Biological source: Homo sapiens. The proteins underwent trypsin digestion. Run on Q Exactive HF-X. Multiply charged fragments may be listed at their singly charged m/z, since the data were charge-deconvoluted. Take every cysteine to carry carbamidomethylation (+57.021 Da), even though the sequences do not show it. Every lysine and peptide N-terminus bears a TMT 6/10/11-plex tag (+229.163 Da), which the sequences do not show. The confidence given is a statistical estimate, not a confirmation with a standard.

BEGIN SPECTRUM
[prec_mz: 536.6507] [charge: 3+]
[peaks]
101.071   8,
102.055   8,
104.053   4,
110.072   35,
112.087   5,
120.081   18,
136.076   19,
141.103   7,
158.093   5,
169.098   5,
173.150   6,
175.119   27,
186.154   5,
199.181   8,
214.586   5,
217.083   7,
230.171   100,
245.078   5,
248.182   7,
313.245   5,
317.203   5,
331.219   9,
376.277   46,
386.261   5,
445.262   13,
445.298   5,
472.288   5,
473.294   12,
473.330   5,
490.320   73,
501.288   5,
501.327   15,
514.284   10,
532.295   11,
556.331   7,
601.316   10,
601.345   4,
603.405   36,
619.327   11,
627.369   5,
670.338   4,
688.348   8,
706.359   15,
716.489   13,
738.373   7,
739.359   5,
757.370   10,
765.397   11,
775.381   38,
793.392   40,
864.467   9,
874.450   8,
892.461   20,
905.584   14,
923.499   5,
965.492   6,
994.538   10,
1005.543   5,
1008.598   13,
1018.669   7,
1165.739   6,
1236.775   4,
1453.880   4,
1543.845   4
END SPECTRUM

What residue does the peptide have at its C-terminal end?
The residue is lysine (K).

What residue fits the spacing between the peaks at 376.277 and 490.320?
They sit 114.043 apart, and that matches asparagine (N) (residue mass 114.043).

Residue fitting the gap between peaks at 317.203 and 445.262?
The gap comes to 128.059. The residue that fits is glutamine (Q), residue mass 128.059.

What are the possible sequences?
#1 SQSSSSVLINK	very high, 99%

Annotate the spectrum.
ion	m/z
imm. Q	101.071
tag ion	230.171
b1	317.203
y1	376.277
b2	445.262
y2-NH3	473.294
y2	490.320
b3-H2O	514.284
b3	532.295
b4-H2O	601.316
y3	603.405
b4	619.327
b5-H2O	688.348
b5	706.359
y4	716.489
a6	765.397
b6-H2O	775.381
b6	793.392
a7	864.467
b7-H2O	874.450
b7	892.461
b8	1005.543

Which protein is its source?
Pleckstrin homology domain-containing family G member 1 (PLEKHG1, Q9ULL1), residues 1181 to 1191.

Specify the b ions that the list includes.
b1, b2, b3, b4, b5, b6, b7 and b8.

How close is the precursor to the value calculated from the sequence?
The theoretical m/z is 536.6505, which gives an error of +0.4 ppm.